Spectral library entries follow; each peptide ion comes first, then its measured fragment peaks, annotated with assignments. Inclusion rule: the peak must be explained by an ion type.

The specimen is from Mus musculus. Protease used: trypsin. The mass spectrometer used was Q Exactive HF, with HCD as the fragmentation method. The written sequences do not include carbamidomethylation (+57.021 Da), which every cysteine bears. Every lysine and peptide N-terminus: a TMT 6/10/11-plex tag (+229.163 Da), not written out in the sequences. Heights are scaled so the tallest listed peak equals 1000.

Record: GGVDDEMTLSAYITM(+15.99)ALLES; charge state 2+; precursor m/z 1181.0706
136.076|572 "imm(Y)";
217.082|159 "y2-H2O";
320.128|720 "int. TM(+15.99)A";
332.164|201 "int. M(+15.99)AL";
360.192|514 "int. YIT-H2O";
378.203|163 "int. YIT";
433.212|465 "int. MTLS";
558.309|407 "b4";
673.336|599 "b5";
802.379|673 "b6";
933.419|848 "b7";
1016.458|487 "b8-H2O";
1034.467|743 "b8";
1129.542|285 "b9-H2O";
1147.552|790 "b9";
1216.573|264 "b10-H2O";
1234.585|493 "b10";
1287.612|563 "b11-H2O";
1305.621|1000 "b11";
1468.683|866 "b12";
1581.768|358 "b13"
Reliability: confident